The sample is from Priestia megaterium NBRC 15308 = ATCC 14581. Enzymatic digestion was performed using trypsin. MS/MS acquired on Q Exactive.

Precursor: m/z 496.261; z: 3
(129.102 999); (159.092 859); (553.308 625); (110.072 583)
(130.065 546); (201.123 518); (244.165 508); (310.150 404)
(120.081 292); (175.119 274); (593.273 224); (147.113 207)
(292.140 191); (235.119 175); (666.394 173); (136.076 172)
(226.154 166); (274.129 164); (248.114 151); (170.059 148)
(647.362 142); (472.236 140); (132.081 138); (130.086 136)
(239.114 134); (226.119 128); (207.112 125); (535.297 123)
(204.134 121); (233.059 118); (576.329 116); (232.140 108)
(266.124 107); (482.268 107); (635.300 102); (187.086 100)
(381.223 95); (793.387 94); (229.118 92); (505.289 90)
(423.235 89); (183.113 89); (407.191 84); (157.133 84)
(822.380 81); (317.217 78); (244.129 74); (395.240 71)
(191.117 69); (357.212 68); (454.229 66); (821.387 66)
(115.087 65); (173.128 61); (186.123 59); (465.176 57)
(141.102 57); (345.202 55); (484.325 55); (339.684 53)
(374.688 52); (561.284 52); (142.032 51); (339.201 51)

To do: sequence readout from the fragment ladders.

The precursor sits at m/z 496.261 with charge 3+, so the neutral mass is 1485.761 Da.

The y series is read from the C-terminus and starts from water plus a proton (19.018):
y1 147.113: +128.095 = K
y2 244.165: +97.052 = P
y3 381.223: +137.058 = H
y4 482.268: +101.045 = T
y5 553.308: +71.040 = A
y6 666.394: +113.086 = L/I
From the last y ion up to MH+: 820.37 = unidentified residues

b series | from N-terminus | start H+ (1.007):
b2 229.118: +228.111 = possibly D + L/I, or E + V, or M + P
b3 357.212: +128.094 = K
b4 472.236: +115.024 = D
b5 635.300: +163.064 = Y
b6 821.387: +186.087 = W

Result: [228.111]KDYWLATHPK, incomplete where a mass is shown. Leu and Ile weigh the same, so both are written L.

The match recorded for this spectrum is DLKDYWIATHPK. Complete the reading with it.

228.111 = DL (calculated 228.111)
The whole peptide comes to 1485.762 Da, against 1485.761 measured.

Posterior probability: 0.99
Peak labels: 110.072 immonium H | 129.102 y1-H2O | 130.086 y1-NH3 | 136.076 immonium Y | 147.113 y1 | 159.092 immonium W | 191.117 y3++ | 201.123 a2 | 226.154 y2-H2O | 229.118 b2 | 235.119 internal-HP | 239.114 internal-TH | 244.129 internal-KD | 244.165 y2 | 292.140 internal-ATH-H2O | 310.150 internal-ATH | 339.201 b3-H2O | 357.212 b3 | 381.223 y3 | 407.191 internal-KDY | 423.235 internal-IATH | 454.229 b4-H2O | 465.176 internal-DYW | 472.236 b4 | 482.268 y4 | 535.297 y5-H2O | 553.308 y5 | 593.273 internal-KDYW | 635.300 b5 | 666.394 y6 | 793.387 a6 | 821.387 b6